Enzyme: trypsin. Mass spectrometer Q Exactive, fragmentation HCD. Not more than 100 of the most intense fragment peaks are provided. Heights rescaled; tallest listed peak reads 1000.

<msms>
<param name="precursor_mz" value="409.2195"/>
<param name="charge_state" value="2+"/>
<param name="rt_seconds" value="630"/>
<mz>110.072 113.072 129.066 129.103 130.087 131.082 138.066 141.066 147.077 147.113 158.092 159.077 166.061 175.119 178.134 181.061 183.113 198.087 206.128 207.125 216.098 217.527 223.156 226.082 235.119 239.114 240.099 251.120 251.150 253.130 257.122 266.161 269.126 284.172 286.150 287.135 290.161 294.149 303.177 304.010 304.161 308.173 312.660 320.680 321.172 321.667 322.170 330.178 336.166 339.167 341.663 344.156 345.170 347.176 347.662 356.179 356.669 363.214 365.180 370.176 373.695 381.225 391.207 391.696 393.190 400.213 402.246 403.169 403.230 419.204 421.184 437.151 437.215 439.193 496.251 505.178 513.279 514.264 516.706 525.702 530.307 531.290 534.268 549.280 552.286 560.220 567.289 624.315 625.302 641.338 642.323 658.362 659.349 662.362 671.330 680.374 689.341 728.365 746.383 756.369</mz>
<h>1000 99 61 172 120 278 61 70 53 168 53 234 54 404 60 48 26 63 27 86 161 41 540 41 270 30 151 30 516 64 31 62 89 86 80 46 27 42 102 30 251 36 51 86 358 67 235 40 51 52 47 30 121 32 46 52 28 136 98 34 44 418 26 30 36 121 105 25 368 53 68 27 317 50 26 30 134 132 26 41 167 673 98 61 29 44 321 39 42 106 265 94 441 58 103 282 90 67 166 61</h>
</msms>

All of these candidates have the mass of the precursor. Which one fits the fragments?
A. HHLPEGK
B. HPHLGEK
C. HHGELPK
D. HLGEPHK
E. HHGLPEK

HLGEPHK, option D. Ion matches (b and y): 4 for A, 5 for B, 4 for C, 11 for D and 4 for E.

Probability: 99%
Ion assignments:
147.113  y1
284.172  y2
381.225  y3
567.289  y5
680.374  y6
251.150  b2
308.173  b3
437.215  b4
534.268  b5
671.330  b6
336.166  b6++
129.103  y1-H2O
130.087  y1-NH3
266.161  y2-H2O
363.214  y3-H2O
549.280  y5-H2O
662.362  y6-H2O
290.161  b3-H2O
419.204  b4-H2O
223.156  a2
400.213  precursor-H2O++
421.184  internal GEPH
110.072  immonium H
Further peaks fit a co-eluting peptide: ASQQVQR [z=2] - b2 159.077, y1 175.119, b3 287.135, y2 303.177, y3 402.246, b5 514.264, y4 530.307, b6 642.323, y5 658.362